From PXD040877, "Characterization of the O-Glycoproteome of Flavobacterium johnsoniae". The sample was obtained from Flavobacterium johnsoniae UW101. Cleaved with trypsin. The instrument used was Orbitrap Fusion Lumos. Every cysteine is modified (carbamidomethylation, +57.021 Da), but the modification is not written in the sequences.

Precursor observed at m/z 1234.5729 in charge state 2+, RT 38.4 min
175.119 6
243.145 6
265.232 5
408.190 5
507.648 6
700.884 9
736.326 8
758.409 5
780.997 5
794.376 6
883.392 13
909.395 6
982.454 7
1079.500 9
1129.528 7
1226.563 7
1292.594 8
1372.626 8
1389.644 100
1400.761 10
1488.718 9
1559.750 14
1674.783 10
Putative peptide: KNSAETYDAVPYFVFSNSTGDR
P(correct): 99%
Runners-up: -
Modified residues: none
Chemical formula: C109H158N28O38
Calculated mass: 2467.1292 Da
Cleavages seen: 11 of 21
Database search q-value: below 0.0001
Protein match: Hypothetical lipoprotein (Fjoh_1394, A5FK45)
Position in protein: 313-334
What each peak is: 1389.644 y12, 1559.750 y14, 883.392 y8, 1674.783 y15, 1488.718 y13, 1079.500 b10, 1372.626 y12-NH3, 736.326 y7, 1292.594 y11, 1129.528 y10, 982.454 y9, 175.119 y1, 243.145 b2, 794.376 b7, 909.395 b8, 408.190 internal PYF